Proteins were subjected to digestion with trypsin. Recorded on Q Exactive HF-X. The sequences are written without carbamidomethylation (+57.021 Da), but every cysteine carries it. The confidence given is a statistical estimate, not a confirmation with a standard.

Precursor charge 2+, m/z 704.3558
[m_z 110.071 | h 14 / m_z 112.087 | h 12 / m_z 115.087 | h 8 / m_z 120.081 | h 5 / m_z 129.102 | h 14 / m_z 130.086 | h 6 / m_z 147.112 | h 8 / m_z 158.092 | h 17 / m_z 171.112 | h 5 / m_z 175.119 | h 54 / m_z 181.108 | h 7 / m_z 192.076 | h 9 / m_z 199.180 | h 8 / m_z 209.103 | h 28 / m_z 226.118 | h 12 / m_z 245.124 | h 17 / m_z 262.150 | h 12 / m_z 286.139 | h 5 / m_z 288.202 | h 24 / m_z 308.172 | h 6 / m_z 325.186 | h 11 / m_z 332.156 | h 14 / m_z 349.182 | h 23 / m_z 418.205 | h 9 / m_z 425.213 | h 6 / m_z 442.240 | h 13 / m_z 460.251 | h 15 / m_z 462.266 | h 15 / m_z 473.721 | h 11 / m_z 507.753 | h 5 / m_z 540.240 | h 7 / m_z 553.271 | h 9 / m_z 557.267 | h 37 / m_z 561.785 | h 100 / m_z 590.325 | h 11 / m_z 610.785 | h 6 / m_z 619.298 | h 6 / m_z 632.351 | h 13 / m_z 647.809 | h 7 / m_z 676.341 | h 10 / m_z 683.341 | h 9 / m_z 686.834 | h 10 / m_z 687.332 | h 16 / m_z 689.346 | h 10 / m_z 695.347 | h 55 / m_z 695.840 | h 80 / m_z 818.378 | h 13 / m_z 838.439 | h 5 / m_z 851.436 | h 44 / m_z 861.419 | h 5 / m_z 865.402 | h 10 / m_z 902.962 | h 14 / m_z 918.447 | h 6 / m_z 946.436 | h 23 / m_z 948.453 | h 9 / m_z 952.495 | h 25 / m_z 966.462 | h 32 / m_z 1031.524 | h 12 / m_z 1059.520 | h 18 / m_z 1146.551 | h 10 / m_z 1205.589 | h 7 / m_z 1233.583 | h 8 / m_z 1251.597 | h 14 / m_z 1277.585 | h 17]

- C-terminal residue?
  R = arginine.

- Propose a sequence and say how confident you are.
  LGDRDFNQLSSR 99%

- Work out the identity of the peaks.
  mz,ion
561.785,y9²⁺
695.840,precursor-NH3²⁺
695.347,precursor-H2O²⁺
175.119,y1
851.436,y7
557.267,b5
966.462,y8
946.436,b8
349.182,y3
1059.520,b9
1277.585,y11-NH3
158.092,y1-NH3
245.124,y2-NH3
462.266,y4
332.156,y3-NH3
818.378,b7
442.240,b4
262.150,y2
112.087,imm. R-NH3
1031.524,a9
590.325,y5
473.721,b8²⁺
1146.551,b10
553.271,y9-NH3²⁺
948.453,y8-H2O
1233.583,b11
540.240,b5-NH3
647.809,y11²⁺
1205.589,a11
619.298,y10²⁺
918.447,a8
610.785,y10-NH3²⁺
425.213,b4-NH3
171.112,b2
120.081,imm. F
286.139,b3